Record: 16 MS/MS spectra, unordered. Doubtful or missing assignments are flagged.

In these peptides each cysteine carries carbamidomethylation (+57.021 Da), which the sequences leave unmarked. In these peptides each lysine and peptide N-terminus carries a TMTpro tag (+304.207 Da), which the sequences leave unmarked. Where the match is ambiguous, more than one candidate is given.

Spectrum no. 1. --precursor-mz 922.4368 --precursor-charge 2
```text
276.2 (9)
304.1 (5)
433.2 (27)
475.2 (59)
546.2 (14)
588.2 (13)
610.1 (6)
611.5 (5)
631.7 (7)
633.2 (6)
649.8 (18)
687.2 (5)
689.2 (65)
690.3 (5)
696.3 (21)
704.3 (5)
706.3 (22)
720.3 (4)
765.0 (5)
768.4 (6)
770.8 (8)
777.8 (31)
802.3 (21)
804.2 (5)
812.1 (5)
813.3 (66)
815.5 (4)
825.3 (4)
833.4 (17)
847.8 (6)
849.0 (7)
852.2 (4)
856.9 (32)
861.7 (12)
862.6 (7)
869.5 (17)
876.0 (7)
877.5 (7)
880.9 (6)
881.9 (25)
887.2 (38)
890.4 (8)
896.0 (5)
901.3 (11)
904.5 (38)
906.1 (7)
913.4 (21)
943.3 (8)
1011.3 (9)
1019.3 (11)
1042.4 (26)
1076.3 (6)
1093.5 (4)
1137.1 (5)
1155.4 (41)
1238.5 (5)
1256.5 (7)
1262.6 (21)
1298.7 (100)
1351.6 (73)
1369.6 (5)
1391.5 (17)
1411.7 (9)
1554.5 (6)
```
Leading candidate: QAEAEGEGWEYASL
Reliability: 90%
Calculated mass: 1842.8597 Da
Precursor error: -0.3 ppm
Stretches of unproven order: A2-E3, A12-L14
Ions assigned:
- b1, 433.2
- b3, 633.2
- b4-NH3, 687.2
- b4, 704.3
- y6, 768.4
- b5-H2O, 815.5
- y7, 825.3
- b5, 833.4
- b6, 890.4
- precursor-H2O²⁺, 913.4
- y9, 1011.3
- b7, 1019.3
- b8, 1076.3
- b9, 1262.6
- b10, 1391.5
- y13, 1411.7
- b11, 1554.5

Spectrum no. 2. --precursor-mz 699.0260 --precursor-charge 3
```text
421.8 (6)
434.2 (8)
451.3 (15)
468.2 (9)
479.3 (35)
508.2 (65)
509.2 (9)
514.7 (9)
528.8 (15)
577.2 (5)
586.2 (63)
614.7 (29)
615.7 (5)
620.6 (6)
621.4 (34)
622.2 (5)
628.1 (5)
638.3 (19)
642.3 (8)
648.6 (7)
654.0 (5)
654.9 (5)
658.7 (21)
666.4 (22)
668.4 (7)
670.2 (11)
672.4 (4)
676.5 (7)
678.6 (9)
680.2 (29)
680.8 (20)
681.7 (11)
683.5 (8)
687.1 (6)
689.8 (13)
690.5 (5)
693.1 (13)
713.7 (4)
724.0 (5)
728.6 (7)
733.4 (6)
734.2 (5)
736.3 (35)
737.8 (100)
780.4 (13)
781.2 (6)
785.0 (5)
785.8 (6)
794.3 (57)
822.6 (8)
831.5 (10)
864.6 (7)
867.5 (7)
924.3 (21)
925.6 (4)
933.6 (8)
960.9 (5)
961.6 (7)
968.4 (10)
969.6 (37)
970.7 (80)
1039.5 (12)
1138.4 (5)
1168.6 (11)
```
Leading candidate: EVHGN[+0.9840]DVDGMDLGK
Reliability: 90%
Calculated mass: 2094.0549 Da
Precursor error: +0.6 ppm
Stretches of unproven order: V2-H3, G4-N5
Ions assigned:
- b5²⁺, 421.8
- y1, 451.3
- b6²⁺, 479.3
- y2, 508.2
- y2 iso1, 509.2
- b7²⁺, 528.8
- b8-H2O²⁺, 577.2
- b8²⁺, 586.2
- b9²⁺, 614.7
- y3, 621.4
- a3, 642.3
- b3, 670.2
- b10²⁺, 680.2
- precursor-H2O³⁺, 693.1
- y4, 736.3
- b11²⁺, 737.8
- b12²⁺, 794.3
- y13²⁺, 831.5
- y5, 867.5
- y6, 924.3
- y7, 1039.5
- y8, 1138.4

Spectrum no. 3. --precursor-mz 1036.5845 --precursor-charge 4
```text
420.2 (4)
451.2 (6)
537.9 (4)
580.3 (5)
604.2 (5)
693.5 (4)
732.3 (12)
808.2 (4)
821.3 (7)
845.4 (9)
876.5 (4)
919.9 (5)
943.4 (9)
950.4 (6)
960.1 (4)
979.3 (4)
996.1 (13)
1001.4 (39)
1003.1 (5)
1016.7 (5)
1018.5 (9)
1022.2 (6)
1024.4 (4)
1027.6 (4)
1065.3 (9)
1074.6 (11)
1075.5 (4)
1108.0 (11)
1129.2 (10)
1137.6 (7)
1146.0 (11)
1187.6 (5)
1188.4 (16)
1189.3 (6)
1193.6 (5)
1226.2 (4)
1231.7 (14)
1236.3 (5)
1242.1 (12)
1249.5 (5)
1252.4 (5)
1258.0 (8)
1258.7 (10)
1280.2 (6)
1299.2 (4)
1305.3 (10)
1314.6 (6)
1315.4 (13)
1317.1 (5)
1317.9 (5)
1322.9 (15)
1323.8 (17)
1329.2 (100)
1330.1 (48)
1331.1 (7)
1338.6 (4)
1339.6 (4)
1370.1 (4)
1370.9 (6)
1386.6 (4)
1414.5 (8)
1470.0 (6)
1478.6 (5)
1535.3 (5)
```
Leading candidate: DLAQINDLQAQLEEANKEKQELQEK selected as M+1
Reliability: 98%
Calculated mass: 4141.3013 Da
Stretches of unproven order: L2-A3, N6-D7, Q11-L12, A15-K17, E18-Q20
Ions assigned:
- b1, 420.2
- y1, 451.2
- y2, 580.3
- b3, 604.2
- b4, 732.3
- y4, 821.3
- b5, 845.4
- b14²⁺ or y16³⁺, 943.4
- y5, 950.4
- b7, 1074.6
- b7 iso1, 1075.5
- b21³⁺, 1108.0
- y11²⁺, 1129.2
- b22³⁺, 1146.0
- b8, 1187.6
- b23³⁺, 1188.4
- y12²⁺, 1193.6
- b24³⁺, 1231.7
- y24³⁺, 1242.1
- b17²⁺, 1252.4
- y13²⁺, 1258.7
- b10, 1386.6
- y16²⁺, 1414.5

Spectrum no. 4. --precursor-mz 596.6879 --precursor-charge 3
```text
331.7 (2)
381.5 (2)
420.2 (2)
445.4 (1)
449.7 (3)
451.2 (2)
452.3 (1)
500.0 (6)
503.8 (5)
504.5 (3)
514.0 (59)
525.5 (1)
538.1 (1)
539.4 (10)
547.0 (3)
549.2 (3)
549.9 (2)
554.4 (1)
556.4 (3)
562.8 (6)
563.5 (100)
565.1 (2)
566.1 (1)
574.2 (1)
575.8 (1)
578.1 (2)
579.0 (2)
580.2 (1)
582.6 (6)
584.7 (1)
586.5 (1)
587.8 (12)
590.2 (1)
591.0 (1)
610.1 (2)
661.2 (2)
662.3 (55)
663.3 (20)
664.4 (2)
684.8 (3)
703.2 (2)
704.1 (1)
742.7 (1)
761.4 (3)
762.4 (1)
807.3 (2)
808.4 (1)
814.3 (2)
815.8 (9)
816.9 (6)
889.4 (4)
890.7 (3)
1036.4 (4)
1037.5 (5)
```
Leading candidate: DLGIWHVPNK selected as M+1
Reliability: 99%
Calculated mass: 1786.0387 Da
Stretches of unproven order: L2-W5, P8-N9
Ions assigned:
- b1, 420.2
- y5²⁺, 449.7
- y1, 451.2
- b6²⁺, 514.0
- b7²⁺, 563.5
- y3, 662.3
- y3 iso1, 663.3
- y4, 761.4
- y4 iso1, 762.4
- b5, 889.4

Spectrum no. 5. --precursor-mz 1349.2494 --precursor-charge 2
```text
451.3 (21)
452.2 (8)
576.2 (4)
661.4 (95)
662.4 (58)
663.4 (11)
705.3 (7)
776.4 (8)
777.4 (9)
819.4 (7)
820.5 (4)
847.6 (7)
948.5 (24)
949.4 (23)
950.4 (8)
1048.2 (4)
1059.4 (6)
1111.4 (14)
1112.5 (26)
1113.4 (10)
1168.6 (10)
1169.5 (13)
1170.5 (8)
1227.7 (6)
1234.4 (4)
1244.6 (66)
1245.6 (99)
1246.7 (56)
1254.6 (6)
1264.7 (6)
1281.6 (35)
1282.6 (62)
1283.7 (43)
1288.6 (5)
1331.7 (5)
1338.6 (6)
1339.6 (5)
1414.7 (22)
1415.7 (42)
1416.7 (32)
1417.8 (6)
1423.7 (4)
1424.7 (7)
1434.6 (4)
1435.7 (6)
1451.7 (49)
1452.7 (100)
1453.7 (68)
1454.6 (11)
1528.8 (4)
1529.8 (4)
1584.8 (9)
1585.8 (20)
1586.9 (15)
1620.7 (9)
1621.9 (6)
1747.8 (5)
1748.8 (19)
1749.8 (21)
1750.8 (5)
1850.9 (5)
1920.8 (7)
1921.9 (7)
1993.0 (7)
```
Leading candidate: VTAEN[+0.9840]EYGIGLPAQTADPIK selected as M+1
Reliability: 85%
Alternative assignments: none of these [15%]
Calculated mass: 2695.4566 Da
Stretches of unproven order: V1-A3, N5-E6, G10-L11, P12-A13, P18-I19
Ions assigned:
- y1, 451.3
- y1 iso1, 452.2
- b3, 576.2
- y3, 661.4
- b4, 705.3
- y4, 776.4
- y5, 847.6
- y6, 948.5
- b6, 949.4
- b6 iso1, 950.4
- y7-NH3, 1059.4
- b7, 1112.5
- b7 iso1, 1113.4
- b8, 1169.5
- b8 iso1, 1170.5
- y9-NH3, 1227.7
- y9, 1244.6
- a9, 1254.6
- b9-H2O, 1264.7
- b9, 1282.6
- b9 iso1, 1283.7
- y11, 1414.7
- a11, 1424.7
- b11-H2O, 1434.6
- b11-NH3, 1435.7
- b11, 1452.7
- b11 iso1, 1453.7
- y13, 1584.8
- b13, 1620.7
- b13 iso1, 1621.9
- y14, 1747.8
- b14, 1748.8
- b14 iso1, 1749.8
- b16, 1920.8
- b16 iso1, 1921.9

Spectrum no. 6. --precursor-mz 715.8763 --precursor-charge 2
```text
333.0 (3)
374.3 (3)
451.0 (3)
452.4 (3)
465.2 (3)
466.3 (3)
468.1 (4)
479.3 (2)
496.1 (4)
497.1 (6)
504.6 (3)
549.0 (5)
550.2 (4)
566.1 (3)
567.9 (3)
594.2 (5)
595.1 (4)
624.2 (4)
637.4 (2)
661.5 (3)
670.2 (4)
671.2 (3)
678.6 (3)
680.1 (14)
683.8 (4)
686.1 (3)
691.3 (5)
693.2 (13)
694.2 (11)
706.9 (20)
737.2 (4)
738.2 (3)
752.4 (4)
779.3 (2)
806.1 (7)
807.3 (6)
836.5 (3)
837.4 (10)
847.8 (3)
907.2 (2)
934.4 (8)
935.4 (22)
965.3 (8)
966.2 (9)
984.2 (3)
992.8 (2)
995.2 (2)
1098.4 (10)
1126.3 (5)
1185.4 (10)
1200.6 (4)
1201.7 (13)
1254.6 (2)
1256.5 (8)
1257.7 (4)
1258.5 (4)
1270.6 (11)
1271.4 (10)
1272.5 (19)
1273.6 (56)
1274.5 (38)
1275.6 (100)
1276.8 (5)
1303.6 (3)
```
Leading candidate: CEVLQYSAR selected as M+1
Reliability: 80%
Alternative assignments: none of these [20%]
Ions assigned:
- y3, 333.0
- b1, 465.2
- y4, 496.1
- b2, 594.2
- y5, 624.2
- b3, 693.2
- b5, 934.4
- y8, 965.3

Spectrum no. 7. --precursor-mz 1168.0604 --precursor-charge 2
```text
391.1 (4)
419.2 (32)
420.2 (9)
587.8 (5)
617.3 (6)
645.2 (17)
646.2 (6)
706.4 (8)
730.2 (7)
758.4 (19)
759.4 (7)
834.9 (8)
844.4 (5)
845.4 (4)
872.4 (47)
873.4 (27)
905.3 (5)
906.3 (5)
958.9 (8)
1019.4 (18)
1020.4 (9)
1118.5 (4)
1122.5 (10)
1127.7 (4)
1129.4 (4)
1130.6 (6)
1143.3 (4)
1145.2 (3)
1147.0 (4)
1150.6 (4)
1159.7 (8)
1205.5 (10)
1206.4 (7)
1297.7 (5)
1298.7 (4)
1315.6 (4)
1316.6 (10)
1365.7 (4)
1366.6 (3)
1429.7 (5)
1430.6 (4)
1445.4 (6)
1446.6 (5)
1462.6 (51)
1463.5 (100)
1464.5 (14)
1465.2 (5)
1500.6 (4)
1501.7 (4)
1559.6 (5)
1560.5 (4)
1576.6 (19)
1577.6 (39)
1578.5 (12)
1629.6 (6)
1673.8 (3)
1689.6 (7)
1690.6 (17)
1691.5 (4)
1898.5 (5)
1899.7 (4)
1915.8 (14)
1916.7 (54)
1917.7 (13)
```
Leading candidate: NPELNPCSVNAQCIEER selected as M+1
Reliability: 70%
Alternative assignments: NPELN[+0.9840]PCSVNAQCIEER [15%]; NPELNPCSVN[+0.9840]AQCIEER [5%]
Either deamidation, or the instrument picked a heavier isotope.
Ions assigned, taking the likeliest candidate:
- a1, 391.1
- b1, 419.2
- b1 iso1, 420.2
- a3, 617.3
- b3, 645.2
- b3 iso1, 646.2
- y5, 706.4
- b4, 758.4
- b4 iso1, 759.4
- a5, 844.4
- b5, 872.4
- b5 iso1, 873.4
- y7, 905.3
- y16²⁺, 958.9
- y8, 1019.4
- y8 iso1, 1020.4
- y9, 1118.5
- b7, 1129.4
- y10, 1205.5
- y10 iso1, 1206.4
- b9-H2O, 1297.7
- b9-H2O iso1, 1298.7
- b9, 1315.6
- b10, 1429.7
- b10 iso1, 1430.6
- y12, 1462.6
- b11, 1500.6
- y13-NH3, 1559.6
- y13-NH3 iso1, 1560.5
- y13, 1576.6
- y14, 1689.6
- y16, 1915.8

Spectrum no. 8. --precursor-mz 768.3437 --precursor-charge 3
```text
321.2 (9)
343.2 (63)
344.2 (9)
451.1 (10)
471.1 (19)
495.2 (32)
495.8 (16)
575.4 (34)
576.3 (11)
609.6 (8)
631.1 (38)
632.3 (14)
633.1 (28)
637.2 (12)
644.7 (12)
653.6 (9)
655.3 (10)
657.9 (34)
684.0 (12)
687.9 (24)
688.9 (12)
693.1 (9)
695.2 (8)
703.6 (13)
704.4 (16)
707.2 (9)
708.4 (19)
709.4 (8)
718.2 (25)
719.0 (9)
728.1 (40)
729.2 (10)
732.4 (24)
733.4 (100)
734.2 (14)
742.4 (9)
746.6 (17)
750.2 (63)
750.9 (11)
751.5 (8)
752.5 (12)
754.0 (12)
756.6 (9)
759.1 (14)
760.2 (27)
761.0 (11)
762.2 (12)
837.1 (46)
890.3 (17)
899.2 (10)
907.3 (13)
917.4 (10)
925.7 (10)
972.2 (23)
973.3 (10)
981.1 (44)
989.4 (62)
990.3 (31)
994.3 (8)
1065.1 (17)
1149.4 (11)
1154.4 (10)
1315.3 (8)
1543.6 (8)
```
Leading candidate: N[+0.9840]NVEQVCCSFECQPAR
Reliability: 55%
Alternative assignments: NN[+0.9840]VEQVCCSFECQPAR [30%]; NNVEQ[+0.9840]VCCSFECQPAR [10%]
The fragments leave the site open.
Ions assigned, taking the likeliest candidate:
- y3, 343.2
- y4, 471.1
- b6²⁺, 495.2
- b7²⁺, 575.4
- y5, 631.1
- y5 iso1, 632.3
- b3, 633.1
- b8²⁺, 655.3
- y10²⁺, 657.9
- y11²⁺, 707.2
- y6, 760.2
- y6 iso1, 761.0
- b4, 762.2
- b11²⁺, 837.1
- b5, 890.3
- y7, 907.3
- b13²⁺, 981.1
- b6, 989.4
- b6 iso1, 990.3
- y8, 994.3
- b15²⁺, 1065.1
- b7, 1149.4
- y9, 1154.4
- b10, 1543.6

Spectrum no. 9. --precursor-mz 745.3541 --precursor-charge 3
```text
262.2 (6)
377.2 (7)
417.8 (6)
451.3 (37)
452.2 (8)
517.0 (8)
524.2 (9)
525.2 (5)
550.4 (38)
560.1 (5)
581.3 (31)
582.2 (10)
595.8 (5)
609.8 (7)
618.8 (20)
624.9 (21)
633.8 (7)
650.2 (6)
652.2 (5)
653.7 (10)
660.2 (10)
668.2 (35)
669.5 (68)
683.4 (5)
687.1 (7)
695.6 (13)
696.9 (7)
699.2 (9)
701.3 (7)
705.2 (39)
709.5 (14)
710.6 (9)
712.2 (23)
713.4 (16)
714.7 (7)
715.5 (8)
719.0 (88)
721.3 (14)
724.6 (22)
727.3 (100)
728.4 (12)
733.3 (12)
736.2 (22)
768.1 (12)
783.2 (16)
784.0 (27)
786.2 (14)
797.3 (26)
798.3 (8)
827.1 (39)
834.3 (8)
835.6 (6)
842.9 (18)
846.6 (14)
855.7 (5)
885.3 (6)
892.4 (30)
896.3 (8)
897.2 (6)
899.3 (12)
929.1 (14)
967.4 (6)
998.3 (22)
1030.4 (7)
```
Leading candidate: MAVDISESEAVESGFDSR selected as M+1
Reliability: 35%
Alternative assignments: none of these [65%]
Ions assigned:
- y2, 262.2
- y3, 377.2
- y4, 524.2
- y5, 581.3
- y5 iso1, 582.2
- b9-H2O²⁺, 624.9
- b9²⁺, 633.8
- y6-H2O, 650.2
- b10-H2O²⁺, 660.2
- y6, 668.2
- b10²⁺, 669.5
- b11²⁺, 719.0
- b4, 721.3
- y7, 797.3
- y7 iso1, 798.3
- b13²⁺, 827.1
- b5, 834.3
- b14-H2O²⁺, 846.6
- y8, 896.3
- y8 iso1, 897.2
- y17²⁺, 899.3
- b15²⁺, 929.1
- y9, 967.4

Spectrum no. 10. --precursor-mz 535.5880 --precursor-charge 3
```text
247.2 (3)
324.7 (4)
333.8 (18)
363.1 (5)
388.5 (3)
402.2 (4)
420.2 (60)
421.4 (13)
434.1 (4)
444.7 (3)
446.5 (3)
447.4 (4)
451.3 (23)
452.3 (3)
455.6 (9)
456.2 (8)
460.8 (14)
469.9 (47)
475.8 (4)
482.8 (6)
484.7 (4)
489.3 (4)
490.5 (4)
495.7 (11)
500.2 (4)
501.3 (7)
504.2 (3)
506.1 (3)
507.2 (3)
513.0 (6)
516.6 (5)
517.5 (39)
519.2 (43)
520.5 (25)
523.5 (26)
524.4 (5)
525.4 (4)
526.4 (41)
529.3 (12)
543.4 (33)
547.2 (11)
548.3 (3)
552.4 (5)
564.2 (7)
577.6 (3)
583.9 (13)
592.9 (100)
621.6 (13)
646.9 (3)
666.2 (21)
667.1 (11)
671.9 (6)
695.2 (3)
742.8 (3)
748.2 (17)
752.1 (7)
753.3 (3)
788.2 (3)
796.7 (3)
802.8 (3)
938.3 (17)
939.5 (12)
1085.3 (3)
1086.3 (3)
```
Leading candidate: CDDGWFVGTSR selected as M+1
Reliability: 99%
Calculated mass: 1602.7421 Da
Stretches of unproven order: C1-D3, S10-R11
Ions assigned:
- y6²⁺, 333.8
- y3, 363.1
- y4-H2O, 402.2
- y4, 420.2
- y4 iso1, 421.4
- y8²⁺, 455.6
- b5-H2O²⁺, 460.8
- b5²⁺, 469.9
- y5, 519.2
- precursor-H2O³⁺, 529.3
- b6²⁺, 543.4
- b7-H2O²⁺, 583.9
- b7²⁺, 592.9
- b8²⁺, 621.6
- y6, 666.2
- y6 iso1, 667.1
- b9²⁺, 671.9
- b3, 695.2
- b4, 752.1
- b4 iso1, 753.3
- b5, 938.3
- b5 iso1, 939.5
- b6, 1085.3

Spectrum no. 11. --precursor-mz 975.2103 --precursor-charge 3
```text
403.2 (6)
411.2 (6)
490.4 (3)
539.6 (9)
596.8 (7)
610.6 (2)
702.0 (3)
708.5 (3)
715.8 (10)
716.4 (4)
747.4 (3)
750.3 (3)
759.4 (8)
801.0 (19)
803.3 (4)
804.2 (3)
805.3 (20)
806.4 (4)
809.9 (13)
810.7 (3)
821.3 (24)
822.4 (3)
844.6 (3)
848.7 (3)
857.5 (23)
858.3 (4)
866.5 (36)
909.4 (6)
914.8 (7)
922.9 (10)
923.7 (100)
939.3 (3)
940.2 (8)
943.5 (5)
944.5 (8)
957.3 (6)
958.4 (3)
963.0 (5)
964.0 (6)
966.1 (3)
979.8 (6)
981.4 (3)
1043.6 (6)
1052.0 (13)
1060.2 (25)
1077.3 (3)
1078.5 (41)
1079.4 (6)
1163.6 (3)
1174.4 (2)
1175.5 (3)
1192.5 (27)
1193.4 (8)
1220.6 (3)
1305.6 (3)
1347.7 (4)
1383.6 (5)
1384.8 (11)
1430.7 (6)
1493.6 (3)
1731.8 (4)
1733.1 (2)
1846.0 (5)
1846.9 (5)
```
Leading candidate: KLEPSGPISTINPCP[+15.9949]PCK
Reliability: 65%
Alternative assignments: KLEPSGPISTINPCPP[+15.9949]CK [10%]; none of these [25%]
The fragments leave the site open.
Ions assigned, taking the likeliest candidate:
- y4²⁺, 411.2
- b3²⁺, 490.4
- y6²⁺, 539.6
- y7²⁺, 596.8
- y3, 708.5
- b8²⁺, 715.8
- y10²⁺, 747.4
- b9²⁺, 759.4
- b10-H2O²⁺, 801.0
- y4-H2O, 803.3
- b10²⁺, 809.9
- y4, 821.3
- y4 iso1, 822.4
- b11-H2O²⁺, 857.5
- b11²⁺, 866.5
- b12²⁺, 923.7
- y5, 981.4
- b14²⁺, 1052.0
- y6, 1078.5
- y6 iso1, 1079.4
- b5, 1163.6
- y7-NH3, 1175.5
- y7, 1192.5
- y7 iso1, 1193.4
- b6, 1220.6
- y8, 1305.6
- b8, 1430.7
- y10, 1493.6
- b11, 1731.8
- b12, 1846.0
- b12 iso1, 1846.9

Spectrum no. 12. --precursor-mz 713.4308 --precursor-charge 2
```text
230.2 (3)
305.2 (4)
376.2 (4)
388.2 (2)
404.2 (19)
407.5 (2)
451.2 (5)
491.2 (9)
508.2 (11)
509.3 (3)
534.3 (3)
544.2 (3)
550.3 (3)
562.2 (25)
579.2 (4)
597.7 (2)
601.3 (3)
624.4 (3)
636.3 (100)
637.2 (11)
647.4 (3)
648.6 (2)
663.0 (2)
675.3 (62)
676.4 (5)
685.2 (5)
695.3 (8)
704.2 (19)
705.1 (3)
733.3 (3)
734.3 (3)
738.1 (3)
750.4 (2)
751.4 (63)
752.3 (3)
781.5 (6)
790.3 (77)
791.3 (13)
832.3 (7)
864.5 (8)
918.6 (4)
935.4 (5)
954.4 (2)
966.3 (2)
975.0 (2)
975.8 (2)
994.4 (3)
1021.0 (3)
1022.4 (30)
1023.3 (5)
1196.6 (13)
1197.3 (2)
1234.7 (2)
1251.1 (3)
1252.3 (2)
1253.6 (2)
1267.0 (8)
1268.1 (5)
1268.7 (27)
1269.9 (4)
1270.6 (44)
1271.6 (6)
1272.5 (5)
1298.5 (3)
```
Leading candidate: VSAIN[+0.9840]GAGK
Reliability: 99%
Calculated mass: 1424.8484 Da
Precursor error: -1.0 ppm
Stretches of unproven order: none
Ions assigned:
- b1, 404.2
- y1, 451.2
- b2, 491.2
- y2, 508.2
- y2 iso1, 509.3
- a3, 534.3
- b3-H2O, 544.2
- b3, 562.2
- y3, 579.2
- y4, 636.3
- y4 iso1, 637.2
- a4, 647.4
- b4, 675.3
- b4 iso1, 676.4
- precursor-H2O²⁺, 704.2
- y5-H2O, 733.3
- y5, 751.4
- y5 iso1, 752.3
- b5, 790.3
- b5 iso1, 791.3
- y6, 864.5
- y7, 935.4
- y8, 1022.4
- y8 iso1, 1023.3

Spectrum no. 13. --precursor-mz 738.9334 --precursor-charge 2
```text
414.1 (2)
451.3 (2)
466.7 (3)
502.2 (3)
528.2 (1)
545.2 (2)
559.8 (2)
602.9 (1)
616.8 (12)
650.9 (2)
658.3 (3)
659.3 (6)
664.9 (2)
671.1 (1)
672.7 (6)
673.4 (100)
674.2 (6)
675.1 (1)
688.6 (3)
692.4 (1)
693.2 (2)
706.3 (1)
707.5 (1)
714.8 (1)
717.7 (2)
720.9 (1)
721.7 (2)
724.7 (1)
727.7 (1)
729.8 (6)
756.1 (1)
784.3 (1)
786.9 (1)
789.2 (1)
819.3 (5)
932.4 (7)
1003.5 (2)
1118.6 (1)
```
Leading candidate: QATTIIADNII
Reliability: 90%
Calculated mass: 1475.8520 Da
Precursor error: +0.2 ppm
Stretches of unproven order: Q1-I5, D8-N9
Ions assigned:
- b9²⁺, 616.8
- y6, 658.3
- precursor-H2O²⁺, 729.8
- b5, 819.3
- b6, 932.4
- b7, 1003.5

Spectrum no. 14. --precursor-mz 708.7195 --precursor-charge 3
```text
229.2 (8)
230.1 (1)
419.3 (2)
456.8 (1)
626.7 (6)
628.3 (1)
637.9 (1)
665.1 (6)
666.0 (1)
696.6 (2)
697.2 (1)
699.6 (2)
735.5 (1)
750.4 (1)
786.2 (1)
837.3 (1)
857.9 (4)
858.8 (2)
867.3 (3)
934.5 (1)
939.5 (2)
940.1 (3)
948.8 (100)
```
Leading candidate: APPPVAYNPIHSPSYPL
Reliability: 70%
Alternative assignments: none of these [30%]
Ions assigned:
- y2, 229.2
- b6²⁺, 419.3
- b14-H2O²⁺, 857.9
- b14²⁺, 867.3
- b15²⁺, 948.8

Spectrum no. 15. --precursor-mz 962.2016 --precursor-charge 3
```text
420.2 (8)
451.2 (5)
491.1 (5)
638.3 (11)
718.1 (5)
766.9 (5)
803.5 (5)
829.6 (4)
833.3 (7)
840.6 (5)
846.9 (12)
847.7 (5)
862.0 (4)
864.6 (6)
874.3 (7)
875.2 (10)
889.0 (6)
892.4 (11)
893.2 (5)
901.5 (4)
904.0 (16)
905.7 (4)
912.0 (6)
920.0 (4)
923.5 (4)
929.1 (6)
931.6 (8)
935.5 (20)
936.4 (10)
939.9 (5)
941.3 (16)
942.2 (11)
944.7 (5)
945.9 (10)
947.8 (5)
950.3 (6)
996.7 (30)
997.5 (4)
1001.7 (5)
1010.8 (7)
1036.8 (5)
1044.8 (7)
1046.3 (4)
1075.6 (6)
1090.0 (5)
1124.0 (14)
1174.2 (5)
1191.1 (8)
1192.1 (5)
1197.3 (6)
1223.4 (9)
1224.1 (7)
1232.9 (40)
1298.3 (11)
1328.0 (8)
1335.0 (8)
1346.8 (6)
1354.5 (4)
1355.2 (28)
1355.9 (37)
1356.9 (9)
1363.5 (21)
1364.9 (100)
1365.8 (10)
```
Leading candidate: DAFPEAIIVKPSDIFGREDR selected as M+1
Reliability: 99%
Calculated mass: 2882.5787 Da
Stretches of unproven order: P4-E5, V9-K10, P11-D13, I14-D19
Ions assigned:
- b1, 420.2
- b3, 638.3
- b10²⁺, 846.9
- y12²⁺, 862.0
- b5, 864.6
- y7, 892.4
- y7 iso1, 893.2
- b19³⁺, 904.0
- b6, 935.5
- b6 iso1, 936.4
- b13²⁺, 996.7
- y15²⁺, 1010.8
- y17²⁺, 1124.0
- y18²⁺, 1197.3
- y19²⁺, 1232.9
- b19²⁺, 1355.2

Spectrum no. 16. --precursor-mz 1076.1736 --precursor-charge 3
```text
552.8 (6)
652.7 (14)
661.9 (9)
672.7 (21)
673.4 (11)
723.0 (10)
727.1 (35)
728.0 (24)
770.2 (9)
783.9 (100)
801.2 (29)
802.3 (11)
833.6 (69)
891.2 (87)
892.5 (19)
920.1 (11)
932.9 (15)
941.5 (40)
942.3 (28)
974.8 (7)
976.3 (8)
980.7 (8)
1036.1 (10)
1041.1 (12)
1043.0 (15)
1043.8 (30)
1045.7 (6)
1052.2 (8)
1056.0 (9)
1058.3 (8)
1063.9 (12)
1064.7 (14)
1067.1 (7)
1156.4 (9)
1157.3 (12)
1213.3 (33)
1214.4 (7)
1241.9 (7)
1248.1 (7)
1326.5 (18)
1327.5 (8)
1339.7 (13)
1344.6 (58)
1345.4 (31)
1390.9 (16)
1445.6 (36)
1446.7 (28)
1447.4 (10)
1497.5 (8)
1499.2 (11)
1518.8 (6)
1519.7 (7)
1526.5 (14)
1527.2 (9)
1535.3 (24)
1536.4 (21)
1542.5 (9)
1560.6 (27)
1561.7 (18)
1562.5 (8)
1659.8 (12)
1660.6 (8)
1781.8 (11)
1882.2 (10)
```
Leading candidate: SSQHSLCSMMIVDTPGFQNPEQGGSAR selected as M+1
Reliability: 99%
Calculated mass: 3224.4974 Da
Stretches of unproven order: S1-H4, S5-C7, S8-M9, P15-Q18, P20-A26
Ions assigned:
- b7²⁺, 552.8
- b9²⁺, 661.9
- y13²⁺, 672.7
- b10²⁺, 727.1
- b11²⁺, 783.9
- y8, 801.2
- y8 iso1, 802.3
- b12²⁺, 833.6
- b13²⁺, 891.2
- b14-NH3²⁺ or b14-H2O²⁺, 932.9
- b14²⁺, 941.5
- b18²⁺, 1156.4
- b19²⁺, 1213.3
- y23²⁺, 1241.9
- b21²⁺ or y13-H2O, 1326.5
- y13, 1344.6
- y13 iso1, 1345.4
- y14, 1445.6
- y14 iso1, 1446.7
- b26²⁺, 1526.5
- y15, 1560.6
- y15 iso1, 1561.7
- y16, 1659.8
- y16 iso1, 1660.6

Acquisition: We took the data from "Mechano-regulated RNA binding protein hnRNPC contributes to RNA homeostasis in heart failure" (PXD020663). The sample comes from Homo sapiens. Digestion: trypsin. MS2 spectra: CID, acquired on Orbitrap Fusion Lumos. Fragment m/z values are accurate only to about 0.5.